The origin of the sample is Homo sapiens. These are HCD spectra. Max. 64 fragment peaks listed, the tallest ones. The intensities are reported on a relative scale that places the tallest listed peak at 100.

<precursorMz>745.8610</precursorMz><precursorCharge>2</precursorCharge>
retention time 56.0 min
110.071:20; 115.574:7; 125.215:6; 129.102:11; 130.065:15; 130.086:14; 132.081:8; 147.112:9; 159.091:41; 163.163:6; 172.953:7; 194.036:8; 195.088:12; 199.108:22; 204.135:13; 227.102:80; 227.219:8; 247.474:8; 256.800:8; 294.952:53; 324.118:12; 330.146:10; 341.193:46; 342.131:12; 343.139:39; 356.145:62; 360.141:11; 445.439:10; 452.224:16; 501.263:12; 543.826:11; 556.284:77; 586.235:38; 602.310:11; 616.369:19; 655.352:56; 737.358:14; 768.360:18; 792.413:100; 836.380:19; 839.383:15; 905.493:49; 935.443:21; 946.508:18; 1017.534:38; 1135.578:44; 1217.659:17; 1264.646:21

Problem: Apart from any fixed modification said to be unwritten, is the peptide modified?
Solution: The answer is no.

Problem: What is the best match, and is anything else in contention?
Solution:
1. PEETEIHVSQHGK (confidence 0.90)

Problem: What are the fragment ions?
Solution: 110.071 [Imm-H] | 129.102 [y1-H2O] | 130.086 [y1-NH3] | 147.112 [y1] | 195.088 [int(HG)] | 199.108 [a2] | 204.135 [y2] | 227.102 [b2] | 341.193 [y3] | 342.131 [int(EET-H2O)] | 356.145 [b3] | 360.141 [int(EET)] | 452.224 [y4-NH3] | 556.284 [y5] | 586.235 [b5] | 655.352 [y6] | 737.358 [precursor-NH3^2] | 792.413 [y7] | 836.380 [b7] | 905.493 [y8] | 935.443 [b8] | 1135.578 [y10]

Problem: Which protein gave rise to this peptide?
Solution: Uncharacterized protein C9orf43 (C9orf43, Q8TAL5), residues 141 to 153.